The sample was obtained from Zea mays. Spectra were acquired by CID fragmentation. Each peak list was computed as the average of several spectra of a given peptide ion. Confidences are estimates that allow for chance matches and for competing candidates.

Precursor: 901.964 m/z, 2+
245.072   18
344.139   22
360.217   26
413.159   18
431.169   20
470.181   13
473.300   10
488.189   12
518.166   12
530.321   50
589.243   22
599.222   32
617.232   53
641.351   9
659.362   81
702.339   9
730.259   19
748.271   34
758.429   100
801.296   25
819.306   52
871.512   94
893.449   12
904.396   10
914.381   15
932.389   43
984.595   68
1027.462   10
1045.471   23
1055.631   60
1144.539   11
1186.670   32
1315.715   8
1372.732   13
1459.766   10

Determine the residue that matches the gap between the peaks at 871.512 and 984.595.
The residue mass of leucine or isoleucine (L/I) is 113.084, which matches the gap of 113.083.

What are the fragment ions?
360.22 is y4 | 473.30 is y5 +L | 530.32 is y6 +G | 659.36 is y7 +E | 758.43 is y8 +V | 871.51 is y9 +L | 984.60 is y10 +L | 1055.63 is y11 +A | 1186.67 is y12 +M | 1315.72 is y13 +E | 1372.73 is y14 +G | 1459.77 is y15 +S | 245.07 is b2 +ED | 344.14 is b3 +V | 431.17 is b4 +S | 488.19 is b5 +G | 617.23 is b6 +E | 748.27 is b7 +M | 819.31 is b8 +A | 932.39 is b9 +L | 1045.47 is b10 +L | 1144.54 is b11 +V | 641.35 is y7-H2O | 413.16 is b4-H2O | 470.18 is b5-H2O | 599.22 is b6-H2O | 730.26 is b7-H2O | 801.30 is b8-H2O | 914.38 is b9-H2O | 1027.46 is b10-H2O | 589.24 is a6 | 904.40 is a9

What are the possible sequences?
EDVSGEMALLVEGLGVGK
Estimated confidence: 0.99

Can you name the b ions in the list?
b2, b3, b4, b5, b6, b7, b8, b9, b10 and b11.

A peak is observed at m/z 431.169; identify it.
At m/z 431.169 the ion is b4, which denotes the first 4 residues (EDVS), charge 1+.

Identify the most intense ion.
m/z 758.429 corresponds to y8, i.e. the last 8 residues (VEGLGVGK), charge 1+.

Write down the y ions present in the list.
y4, y5, y6, y7, y8, y9, y10, y11, y12, y13, y14 and y15.